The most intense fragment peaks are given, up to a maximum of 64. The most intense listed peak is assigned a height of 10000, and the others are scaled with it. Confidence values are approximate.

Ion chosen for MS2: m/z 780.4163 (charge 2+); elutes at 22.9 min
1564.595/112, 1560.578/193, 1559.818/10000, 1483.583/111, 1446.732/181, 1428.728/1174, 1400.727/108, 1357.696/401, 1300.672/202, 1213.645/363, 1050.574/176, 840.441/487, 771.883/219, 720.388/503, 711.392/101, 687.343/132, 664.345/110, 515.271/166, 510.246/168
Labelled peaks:
510.246 y5
720.388 y7
515.271 b4
711.392 b6
840.441 b7
1050.574 b9
1213.645 b10
1300.672 b11
1357.696 b12
1428.728 b13
1400.727 a13
1559.818 precursor
Proposed peptide: KEEKPVEPIYSGAL
ID confidence: 99%
Modified residues: none
Molecular formula: C71H114N16O23
Bonds covered: 8 of 13
Source protein: PH domain-containing protein (PDIGIT_LOCUS1095, A0A9W4U303)
Residues: 69-82
Cleavage: one end was not made by the enzyme
Order taken from the database: K1-K4, P5-V6, P8-I9

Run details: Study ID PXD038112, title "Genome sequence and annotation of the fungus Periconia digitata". Sample source (organism): Periconia digitata. Experimental condition: strain: Y3 (CNCM I-4278); material: mycelium. Digestion was done with trypsin. Recorded on timsTOF Pro.